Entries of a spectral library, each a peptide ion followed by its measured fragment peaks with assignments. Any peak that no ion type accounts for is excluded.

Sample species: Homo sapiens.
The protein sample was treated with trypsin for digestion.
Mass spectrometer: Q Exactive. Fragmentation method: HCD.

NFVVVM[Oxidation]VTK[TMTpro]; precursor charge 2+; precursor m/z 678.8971
120.0809: 60 "imm. F"
234.1236: 63 "a2"
262.1185: 61 "b2"
305.2140: 47 "intact tag"
346.1788: 9 "internal-VVM[Oxidation]"
361.1869: 90 "b3"
451.3198: 100 "y1"
460.2550: 11 "b4"
552.3675: 60 "y2"
651.4357: 27 "y3"
688.3422: 10 "b6-H2O"
734.4738: 30 "y4-CH4SO"
798.4725: 10 "y4"
833.5409: 19 "y5-CH4SO"
932.6130: 10 "y6-CH4SO"
Assignment confidence: confident, 99%